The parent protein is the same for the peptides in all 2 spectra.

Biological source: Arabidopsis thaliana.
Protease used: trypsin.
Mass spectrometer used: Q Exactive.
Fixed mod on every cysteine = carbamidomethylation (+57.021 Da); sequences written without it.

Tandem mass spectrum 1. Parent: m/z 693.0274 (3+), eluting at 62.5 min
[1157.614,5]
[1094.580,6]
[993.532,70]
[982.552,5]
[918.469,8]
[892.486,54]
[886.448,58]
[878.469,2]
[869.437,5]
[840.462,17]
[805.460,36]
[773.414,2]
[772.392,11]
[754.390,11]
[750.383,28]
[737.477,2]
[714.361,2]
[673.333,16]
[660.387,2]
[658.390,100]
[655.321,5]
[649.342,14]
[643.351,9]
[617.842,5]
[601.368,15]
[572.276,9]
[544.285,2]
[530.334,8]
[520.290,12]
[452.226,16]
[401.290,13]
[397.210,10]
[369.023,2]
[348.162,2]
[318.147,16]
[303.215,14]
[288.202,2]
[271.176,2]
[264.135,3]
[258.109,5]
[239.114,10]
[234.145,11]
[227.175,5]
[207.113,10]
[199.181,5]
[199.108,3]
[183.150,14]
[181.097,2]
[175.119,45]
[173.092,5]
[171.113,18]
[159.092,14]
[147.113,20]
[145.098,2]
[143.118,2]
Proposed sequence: ATYVHTVNPTTSFGAELIR
Estimated probability: 0.99
Ion assignments: 145.098 a2, 171.113 int(PT-CO), 173.092 b2, 175.119 y1, 181.097 int(PT-H2O), 199.108 int(PT), 199.181 int(LI-CO), 227.175 int(LI), 239.114 int(HT), 258.109 int(GAE), 271.176 y2-NH3, 288.202 y2, 318.147 b3-H2O, 401.290 y3, 452.226 int(HTVN), 530.334 y4, 544.285 a5, 572.276 b5, 601.368 y5, 655.321 b6-H2O, 658.390 y6, 673.333 b6, 754.390 b7-H2O, 772.392 b7, 805.460 y7, 886.448 b8, 892.486 y8, 993.532 y9, 1094.580 y10

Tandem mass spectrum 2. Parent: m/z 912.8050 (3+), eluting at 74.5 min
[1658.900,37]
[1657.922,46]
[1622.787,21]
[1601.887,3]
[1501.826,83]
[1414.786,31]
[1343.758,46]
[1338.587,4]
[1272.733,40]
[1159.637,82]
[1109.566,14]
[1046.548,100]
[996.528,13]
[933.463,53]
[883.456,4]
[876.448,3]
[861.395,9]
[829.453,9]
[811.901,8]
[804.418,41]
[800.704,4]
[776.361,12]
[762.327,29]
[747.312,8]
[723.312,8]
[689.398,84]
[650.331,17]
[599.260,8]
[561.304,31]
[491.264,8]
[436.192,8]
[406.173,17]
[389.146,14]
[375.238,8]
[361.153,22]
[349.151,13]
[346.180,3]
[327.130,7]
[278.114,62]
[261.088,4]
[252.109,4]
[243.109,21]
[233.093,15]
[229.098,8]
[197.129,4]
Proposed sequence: YNAGIGFNNQGVSAALILEDKGESLR
Estimated probability: 0.99
Ion assignments: 243.109 int(NQ), 261.088 b2-NH3, 278.114 b2, 349.151 b3, 375.238 y3, 389.146 b4-NH3, 406.173 b4, 561.304 y5, 689.398 y6, 804.418 y7, 829.453 y16++, 933.463 y8, 1046.548 y9, 1109.566 y21++, 1159.637 y10, 1272.733 y11, 1343.758 y12, 1414.786 y13, 1501.826 y14, 1657.922 y16

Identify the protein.
Mitochondrial outer membrane protein porin 4 (VDAC4, Q9FKM2).

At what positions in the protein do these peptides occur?
YNAGIGFNNQGVSAALILEDKGESLR (158-183), ATYVHTVNPTTSFGAELIR (184-202).

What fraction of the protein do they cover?
Residue count: 45 covered of 274 total (16%).